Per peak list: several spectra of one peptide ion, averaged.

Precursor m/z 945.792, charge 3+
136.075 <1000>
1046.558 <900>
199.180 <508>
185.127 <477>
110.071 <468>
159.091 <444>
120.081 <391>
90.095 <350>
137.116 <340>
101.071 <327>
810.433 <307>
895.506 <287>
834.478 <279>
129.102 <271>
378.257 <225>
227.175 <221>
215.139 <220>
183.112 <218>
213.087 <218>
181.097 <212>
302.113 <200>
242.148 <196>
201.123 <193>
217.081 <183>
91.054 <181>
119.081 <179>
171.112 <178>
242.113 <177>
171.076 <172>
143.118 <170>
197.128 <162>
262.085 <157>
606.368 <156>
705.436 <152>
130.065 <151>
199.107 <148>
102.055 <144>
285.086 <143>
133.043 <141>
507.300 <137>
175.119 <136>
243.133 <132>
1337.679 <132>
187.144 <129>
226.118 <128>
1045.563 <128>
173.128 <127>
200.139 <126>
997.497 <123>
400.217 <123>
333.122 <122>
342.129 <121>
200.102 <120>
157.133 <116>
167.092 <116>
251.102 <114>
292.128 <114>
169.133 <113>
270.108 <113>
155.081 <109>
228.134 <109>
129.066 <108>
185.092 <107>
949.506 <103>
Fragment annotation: 136.075: immonium Y; 199.180: a2; 159.091: immonium W; 101.071: immonium Q; 227.175: b2; 102.055: immonium E; 133.043: immonium C(cam); 1045.563: y8
Candidate: LIT[Carbamidomethyl]C[Carbamidomethyl]ASEVGIWDYQPDEVVEK[Carbamidomethyl]GR[Carbamidomethyl]
Posterior probability: 35%
Not ruled out: LIT[Carbamidomethyl]C[Carbamidomethyl]ASEVGIWDYQPDEVVE[Carbamidomethyl]KGR[Carbamidomethyl], 5%; LIT[Carbamidomethyl]C[Carbamidomethyl]ASEVGIWDYQPDE[Carbamidomethyl]VVEKGR[Carbamidomethyl], 5%; LIT[Carbamidomethyl]C[Carbamidomethyl]ASEVGIWDYQPD[Carbamidomethyl]EVVEKGR[Carbamidomethyl], 5%; something unlisted, 50%

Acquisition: Sample source (organism): Escherichia coli. Note that fragmentation was by HCD.